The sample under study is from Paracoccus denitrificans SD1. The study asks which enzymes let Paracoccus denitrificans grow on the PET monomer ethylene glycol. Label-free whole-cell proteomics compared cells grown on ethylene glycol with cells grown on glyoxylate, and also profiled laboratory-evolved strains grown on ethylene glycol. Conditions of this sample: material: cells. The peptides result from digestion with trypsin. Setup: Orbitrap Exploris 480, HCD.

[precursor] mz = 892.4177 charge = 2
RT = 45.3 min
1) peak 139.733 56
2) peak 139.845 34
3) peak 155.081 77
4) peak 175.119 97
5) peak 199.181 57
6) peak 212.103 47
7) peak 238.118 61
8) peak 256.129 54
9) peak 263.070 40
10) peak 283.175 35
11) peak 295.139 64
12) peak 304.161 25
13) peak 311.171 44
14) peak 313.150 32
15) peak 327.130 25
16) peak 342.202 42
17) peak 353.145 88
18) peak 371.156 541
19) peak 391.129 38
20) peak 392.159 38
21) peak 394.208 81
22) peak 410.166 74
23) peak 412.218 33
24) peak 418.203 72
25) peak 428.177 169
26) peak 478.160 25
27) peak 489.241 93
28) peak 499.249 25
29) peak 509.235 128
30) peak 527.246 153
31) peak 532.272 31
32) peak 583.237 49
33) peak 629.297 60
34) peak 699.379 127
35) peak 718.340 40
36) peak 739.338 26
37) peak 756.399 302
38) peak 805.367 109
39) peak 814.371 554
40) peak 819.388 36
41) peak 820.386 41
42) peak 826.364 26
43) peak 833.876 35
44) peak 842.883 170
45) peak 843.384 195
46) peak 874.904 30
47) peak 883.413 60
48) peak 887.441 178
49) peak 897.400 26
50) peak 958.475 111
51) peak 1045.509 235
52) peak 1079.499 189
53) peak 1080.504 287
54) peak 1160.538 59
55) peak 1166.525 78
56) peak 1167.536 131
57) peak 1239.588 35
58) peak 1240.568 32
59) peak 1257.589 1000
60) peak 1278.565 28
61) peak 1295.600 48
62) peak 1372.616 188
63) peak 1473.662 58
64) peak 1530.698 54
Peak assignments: [(175.12, "y1 +R"), (304.16, "y2 +E"), (418.20, "y3 +N"), (489.24, "y4 +A"), (699.38, "y6 +PL"), (756.40, "y7 +G"), (887.44, "y8 +M"), (958.48, "y9 +A"), (1045.51, "y10 +S"), (1160.54, "y11 +D"), (1257.59, "y12 +P"), (629.30, "y12++"), (1372.62, "y13 +D"), (1473.66, "y14 +T"), (1530.70, "y15 +G"), (814.37, "y16++ +P"), (842.88, "y17++ +G"), (311.17, "b4"), (412.22, "b5 +T"), (527.25, "b6 +D"), (826.36, "b9 +PDS"), (897.40, "b10 +A"), (1295.60, "b14"), (1239.59, "y12-H2O"), (1240.57, "y12-NH3"), (805.37, "y16-H2O++"), (833.88, "y17-H2O++"), (394.21, "b5-H2O"), (509.24, "b6-H2O"), (283.18, "a4"), (499.25, "a6"), (883.41, "prec-H2O++"), (155.08, "internal GP"), (212.10, "internal GPG"), (238.12, "internal PGT-H2O"), (256.13, "internal PGT"), (313.15, "internal GPGT"), (371.16, "internal PGTD"), (583.24, "internal PGTDPD"), (843.38, "y17++ iso1")]
ID: VGPGTDPDSAMGPLANER
Estimated probability: 99%
Could also be: none close
PTMs: none | Precursor mass error: +0.1 ppm | Intensity explained: 76% | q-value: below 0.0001 | Source protein: Succinate semialdehyde dehydrogenase (Pden_4416, A1BAD6) | Protein positions: 313-330 | Observed mass: 1782.821 Da | Residues the ladder does not order: P13-L14
Probably co-isolated: LLDM[Oxidation]QSPYTADEIDR, charge 2, m/z 891.91; its peaks: b3 342.20, y4 532.27, y6 718.34, y7 819.39, y9 1079.50, y10 1166.53